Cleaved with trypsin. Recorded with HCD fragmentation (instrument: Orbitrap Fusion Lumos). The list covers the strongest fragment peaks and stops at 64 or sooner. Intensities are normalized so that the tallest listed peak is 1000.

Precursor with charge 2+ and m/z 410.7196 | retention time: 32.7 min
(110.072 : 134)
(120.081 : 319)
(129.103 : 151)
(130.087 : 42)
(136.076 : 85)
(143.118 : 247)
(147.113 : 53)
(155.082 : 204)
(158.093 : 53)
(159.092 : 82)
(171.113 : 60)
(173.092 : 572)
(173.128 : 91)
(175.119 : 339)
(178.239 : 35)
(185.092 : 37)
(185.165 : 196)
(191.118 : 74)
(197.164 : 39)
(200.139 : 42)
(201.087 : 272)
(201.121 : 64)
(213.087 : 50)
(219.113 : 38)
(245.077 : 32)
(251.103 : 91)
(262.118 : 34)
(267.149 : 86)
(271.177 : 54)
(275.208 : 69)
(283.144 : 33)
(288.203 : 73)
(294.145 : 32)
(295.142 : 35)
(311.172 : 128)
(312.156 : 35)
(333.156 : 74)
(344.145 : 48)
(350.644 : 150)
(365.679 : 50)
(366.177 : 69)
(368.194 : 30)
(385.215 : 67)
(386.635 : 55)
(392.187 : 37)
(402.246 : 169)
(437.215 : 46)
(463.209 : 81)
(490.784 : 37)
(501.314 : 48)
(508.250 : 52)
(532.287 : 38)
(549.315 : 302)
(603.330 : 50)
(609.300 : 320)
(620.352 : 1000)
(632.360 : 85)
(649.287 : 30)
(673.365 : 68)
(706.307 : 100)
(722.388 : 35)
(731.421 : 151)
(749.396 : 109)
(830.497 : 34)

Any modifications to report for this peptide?
None to report.

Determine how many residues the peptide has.
A total of 7 residues.

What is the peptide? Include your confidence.
AEAFNLR
Match confidence: 0.99

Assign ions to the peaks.
620.352 y5+; 173.092 a2+; 175.119 y1+; 120.081 imm(F); 549.315 y4+; 201.087 b2+; 402.246 y3+; 749.396 y6+; 333.156 AFN internal; 191.118 AF-CO internal; 288.203 y2+; 271.177 y2-NH3+; 158.093 y1-NH3+; 603.330 y5-NH3+; 219.113 AF internal; 532.287 y4-NH3+; 262.118 FN internal
Probably co-isolated: VITAFDR (2+, m/z 411.23): 437.215 y3+; 508.250 y4+; 609.300 y5+; 722.388 y6+